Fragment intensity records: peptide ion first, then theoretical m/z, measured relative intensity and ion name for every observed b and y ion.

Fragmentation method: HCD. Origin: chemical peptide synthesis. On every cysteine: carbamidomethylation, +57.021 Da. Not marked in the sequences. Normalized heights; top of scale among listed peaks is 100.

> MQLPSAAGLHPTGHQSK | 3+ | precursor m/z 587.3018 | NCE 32
147.113 = 3 y1
234.145 = 7 y2
260.106 = 93 b2
362.203 = 4 y3
373.190 = 15 b3
377.696 = 2 y7++
446.225 = 3 y8++
499.262 = 2 y4
531.278 = 4 y10++
556.284 = 4 y5
566.797 = 5 y11++
602.315 = 9 y12++
602.811 = 4 b12++
645.831 = 14 y13++
657.331 = 3 y6
694.357 = 100 y14++
750.900 = 28 y15++
754.384 = 38 y7
814.929 = 6 y16++
891.443 = 10 y8
1004.527 = 3 y9
1061.549 = 7 y10
1132.586 = 4 y11
1203.623 = 2 y12
1290.655 = 3 y13

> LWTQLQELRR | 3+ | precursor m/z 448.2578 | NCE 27
175.119 = 2 y1
300.171 = 6 b2
407.748 = 3 y6++
471.778 = 6 y7++
522.301 = 100 y8++
615.341 = 38 y9++

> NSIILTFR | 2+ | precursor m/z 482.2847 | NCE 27
175.119 = 3 y1
202.082 = 23 b2
315.166 = 30 b3
322.187 = 3 y2
325.205 = 2 y5++
423.235 = 18 y3
428.250 = 4 b4
536.319 = 52 y4
649.403 = 100 y5
762.487 = 32 y6
849.519 = 5 y7

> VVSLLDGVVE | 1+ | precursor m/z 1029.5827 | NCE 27
247.129 = 9 y2
286.176 = 8 b3
399.260 = 17 b4
512.344 = 26 b5
518.246 = 6 y5
627.371 = 25 b6
631.330 = 10 y6
684.393 = 79 b7
744.414 = 6 y7
783.461 = 100 b8
831.446 = 5 y8
882.529 = 31 b9

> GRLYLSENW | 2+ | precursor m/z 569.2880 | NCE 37
205.097 = 72 y1
214.130 = 37 b2
319.140 = 26 y2
327.214 = 21 b3
345.700 = 2 b6++
490.277 = 69 b4
603.361 = 78 b5
690.393 = 54 b6
819.436 = 100 b7
933.479 = 82 b8

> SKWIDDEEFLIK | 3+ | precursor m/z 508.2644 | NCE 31
147.113 = 100 y1
216.134 = 35 b2
260.197 = 48 y2
260.678 = 7 y4++
315.666 = 9 b5++
373.281 = 30 y3
402.214 = 21 b3
515.298 = 24 b4
520.349 = 58 y4
630.325 = 15 b5
649.392 = 51 y5
745.352 = 19 b6
778.435 = 22 y6
874.394 = 12 b7
893.461 = 19 y7
1003.437 = 8 b8
1008.488 = 12 y8
1150.505 = 7 b9

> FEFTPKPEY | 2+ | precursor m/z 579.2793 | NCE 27
182.081 = 15 y1
277.118 = 100 b2
317.166 = 2 y5++
408.177 = 24 y3
424.187 = 13 b3
441.224 = 3 y7++
488.742 = 2 b8++
525.234 = 9 b4
536.271 = 6 y4
633.324 = 62 y5
734.372 = 25 y6
881.440 = 66 y7
976.477 = 7 b8
1010.483 = 6 y8

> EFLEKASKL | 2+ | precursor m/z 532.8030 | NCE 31
132.102 = 23 y1
260.197 = 17 y2
277.118 = 77 b2
338.205 = 12 y6++
347.229 = 24 y3
394.747 = 38 y7++
418.266 = 22 y4
467.256 = 46 b8++
468.282 = 33 y8++
546.361 = 54 y5
675.404 = 73 y6
718.377 = 13 b6
788.488 = 100 y7
805.409 = 17 b7

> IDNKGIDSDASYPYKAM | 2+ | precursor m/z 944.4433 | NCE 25
229.118 = 8 b2
343.161 = 11 b3
349.190 = 35 y3
471.256 = 16 b4
528.278 = 11 b5
609.307 = 100 y5
641.362 = 19 b6
756.389 = 40 b7
772.370 = 15 y6
773.366 = 19 y14++
830.388 = 92 y15++
834.399 = 18 b15++
859.402 = 7 y7
869.918 = 87 b16++
887.901 = 11 y16++
930.439 = 19 y8
958.448 = 13 b9
1029.485 = 9 b10
1116.517 = 13 b11
1132.498 = 28 y10
1247.525 = 26 y11
1279.580 = 60 b12
1360.609 = 6 y12
1417.630 = 36 y13
1539.696 = 11 b14

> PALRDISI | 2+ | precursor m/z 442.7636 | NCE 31
132.102 = 27 y1
169.097 = 16 b2
219.134 = 23 y2
277.158 = 65 b5++
282.181 = 1 b3
333.700 = 11 b6++
377.216 = 15 b7++
438.282 = 3 b4
553.309 = 45 b5
603.346 = 14 y5
666.393 = 21 b6
716.430 = 51 y6
753.425 = 31 b7
787.467 = 100 y7